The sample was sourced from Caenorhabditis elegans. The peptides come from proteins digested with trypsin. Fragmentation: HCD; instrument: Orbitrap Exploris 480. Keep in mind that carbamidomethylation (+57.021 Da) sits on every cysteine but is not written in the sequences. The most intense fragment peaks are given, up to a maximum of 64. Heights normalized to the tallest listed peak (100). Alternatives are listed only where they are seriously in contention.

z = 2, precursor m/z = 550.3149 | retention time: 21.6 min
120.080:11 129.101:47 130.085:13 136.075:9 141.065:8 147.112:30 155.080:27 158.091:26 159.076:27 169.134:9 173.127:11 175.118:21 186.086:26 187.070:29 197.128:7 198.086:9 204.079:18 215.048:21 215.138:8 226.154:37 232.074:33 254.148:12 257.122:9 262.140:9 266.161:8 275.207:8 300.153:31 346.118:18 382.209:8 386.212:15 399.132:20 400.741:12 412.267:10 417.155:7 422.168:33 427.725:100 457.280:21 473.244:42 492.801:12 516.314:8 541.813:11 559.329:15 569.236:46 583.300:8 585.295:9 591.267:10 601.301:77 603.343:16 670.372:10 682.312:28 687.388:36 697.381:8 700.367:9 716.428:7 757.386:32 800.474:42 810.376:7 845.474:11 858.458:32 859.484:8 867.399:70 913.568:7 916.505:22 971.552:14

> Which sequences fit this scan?
1. DALLQFHKK - confident

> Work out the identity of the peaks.
147.11  y1
275.21  y2
412.27  y3
559.33  y4
687.39  y5
800.47  y6
400.74  y6++
913.57  y7
457.28  y7++
492.80  y8++
187.07  b2
300.15  b3
129.10  y1-H2O
130.09  y1-NH3
670.37  y5-NH3
159.08  a2
120.08  immonium F

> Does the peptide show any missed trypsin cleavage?
n = 1; after K8.